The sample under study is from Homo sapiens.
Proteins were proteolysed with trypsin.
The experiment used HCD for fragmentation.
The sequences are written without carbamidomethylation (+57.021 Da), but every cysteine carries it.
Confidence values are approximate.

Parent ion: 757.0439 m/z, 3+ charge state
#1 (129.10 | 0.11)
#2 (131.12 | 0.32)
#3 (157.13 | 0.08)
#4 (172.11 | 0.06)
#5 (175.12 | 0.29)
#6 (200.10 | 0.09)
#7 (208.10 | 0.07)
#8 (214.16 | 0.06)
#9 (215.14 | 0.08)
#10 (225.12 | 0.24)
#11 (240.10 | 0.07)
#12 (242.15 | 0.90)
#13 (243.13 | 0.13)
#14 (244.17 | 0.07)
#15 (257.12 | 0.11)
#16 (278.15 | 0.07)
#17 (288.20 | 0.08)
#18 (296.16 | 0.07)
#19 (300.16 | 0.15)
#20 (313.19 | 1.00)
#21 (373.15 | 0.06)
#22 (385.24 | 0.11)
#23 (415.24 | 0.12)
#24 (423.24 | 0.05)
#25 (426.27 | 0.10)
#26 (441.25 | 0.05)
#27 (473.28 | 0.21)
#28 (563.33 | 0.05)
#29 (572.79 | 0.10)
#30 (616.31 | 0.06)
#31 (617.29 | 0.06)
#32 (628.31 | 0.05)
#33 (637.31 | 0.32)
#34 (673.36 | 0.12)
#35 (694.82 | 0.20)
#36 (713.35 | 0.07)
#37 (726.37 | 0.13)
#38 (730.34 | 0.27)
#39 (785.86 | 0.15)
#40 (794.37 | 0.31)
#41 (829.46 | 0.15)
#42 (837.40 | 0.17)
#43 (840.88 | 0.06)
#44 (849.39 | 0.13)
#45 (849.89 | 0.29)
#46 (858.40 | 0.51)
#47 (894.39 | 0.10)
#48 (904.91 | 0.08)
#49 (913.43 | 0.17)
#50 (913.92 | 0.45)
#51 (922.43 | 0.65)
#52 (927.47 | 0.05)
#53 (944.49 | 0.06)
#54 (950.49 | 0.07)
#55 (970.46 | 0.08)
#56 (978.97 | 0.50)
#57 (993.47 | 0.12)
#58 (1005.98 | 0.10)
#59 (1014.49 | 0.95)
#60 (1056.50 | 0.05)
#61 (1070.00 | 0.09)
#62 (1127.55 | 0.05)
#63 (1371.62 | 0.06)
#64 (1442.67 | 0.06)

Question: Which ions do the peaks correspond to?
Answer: b3 (313.19) | y18²⁺ (1014.49) | b2 (242.15) | y16²⁺ (922.43) | y15²⁺ (858.40) | y17²⁺ (978.97) | y16-NH3²⁺ (913.92) | y11²⁺ (637.31) | y14²⁺ (794.37) | y15-NH3²⁺ (849.89) | y1 (175.12) | y13²⁺ (730.34) | b2-NH3 (225.12) | y4 (473.28) | y12²⁺ (694.82) | y16-H2O²⁺ (913.43) | y7 (829.46) | int Q(+0.98)GL (300.16) | y14-NH3²⁺ (785.86) | y15-H2O²⁺ (849.39) | y6 (673.36) | y7²⁺ (415.24) | int QQ (257.12) | y18-NH3²⁺ (1005.98) | y10²⁺ (572.79) | b4 (426.27) | int QA (200.10) | y19-NH3²⁺ (1070.00) | y17-NH3²⁺ (970.46) | b3-NH3 (296.16) | int QA-CO (172.11) | a2 (214.16) | y12-NH3 (1371.62) | y8 (944.49) | int QALQ (441.25) | y11-H2O²⁺ (628.31) | y10-NH3 (1127.55) | y8-NH3 (927.47) | y9-NH3 (1056.50)

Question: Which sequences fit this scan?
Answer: IQALQQQADEAEDRAQ(+0.98)GLQR (confidence 95%)

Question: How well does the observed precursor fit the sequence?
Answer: The calculated m/z is 757.0438, so the error is +0.2 ppm.